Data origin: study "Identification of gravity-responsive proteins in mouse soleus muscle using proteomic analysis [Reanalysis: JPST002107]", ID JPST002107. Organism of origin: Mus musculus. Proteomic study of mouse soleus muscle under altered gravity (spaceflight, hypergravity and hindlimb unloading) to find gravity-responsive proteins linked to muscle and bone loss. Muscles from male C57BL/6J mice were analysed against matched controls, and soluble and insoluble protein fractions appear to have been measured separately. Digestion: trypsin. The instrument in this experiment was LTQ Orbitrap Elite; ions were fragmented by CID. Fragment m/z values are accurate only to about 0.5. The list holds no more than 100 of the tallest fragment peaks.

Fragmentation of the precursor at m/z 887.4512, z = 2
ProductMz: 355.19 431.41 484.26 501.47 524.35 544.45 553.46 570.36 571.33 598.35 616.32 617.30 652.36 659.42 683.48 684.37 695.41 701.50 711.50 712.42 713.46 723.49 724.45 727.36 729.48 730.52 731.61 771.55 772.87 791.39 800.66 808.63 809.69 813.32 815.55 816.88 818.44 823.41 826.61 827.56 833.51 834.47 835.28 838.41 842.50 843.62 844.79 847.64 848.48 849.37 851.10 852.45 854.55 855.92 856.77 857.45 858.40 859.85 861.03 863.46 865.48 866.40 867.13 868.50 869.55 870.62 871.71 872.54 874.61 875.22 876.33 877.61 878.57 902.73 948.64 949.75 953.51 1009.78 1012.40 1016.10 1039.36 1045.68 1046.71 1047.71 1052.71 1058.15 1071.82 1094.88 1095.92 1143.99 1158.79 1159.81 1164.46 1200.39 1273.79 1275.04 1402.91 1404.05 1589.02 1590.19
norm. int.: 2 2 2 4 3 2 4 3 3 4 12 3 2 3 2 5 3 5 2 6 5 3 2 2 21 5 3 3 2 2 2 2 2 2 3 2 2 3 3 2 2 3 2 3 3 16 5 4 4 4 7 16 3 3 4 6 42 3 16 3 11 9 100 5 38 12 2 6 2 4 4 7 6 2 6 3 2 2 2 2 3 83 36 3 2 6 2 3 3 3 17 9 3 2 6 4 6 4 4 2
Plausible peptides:
1. (+57.02)-KWEDLPPQAQSYVR | 40%
2. K(+57.02)WEDLPPQAQSYVR | 30%
The doubt is over which residue is modified.
Explained peaks under the best match: 1045.68 is y9; 1046.71 is y9 13C; 729.48 is b5; 1158.79 is y10; 616.32 is b4; 1159.81 is y10 13C; 948.64 is y8; 1402.91 is y12; 1273.79 is y11; 712.42 is b5-NH3; 701.50 is a5; 730.52 is b5 13C; 1589.02 is y13; 1404.05 is y12 13C; 501.47 is b3; 598.35 is b4-H2O; 524.35 is y4; 834.47 is y7-NH3; 723.49 is y6; 617.30 is b4 13C; 949.75 is y8 13C; 826.61 is b6; 711.50 is b5-H2O; 652.36 is y5; 1590.19 is y13 13C; 724.45 is y6 13C; 835.28 is y7-NH3 13C; 833.51 is y7-H2O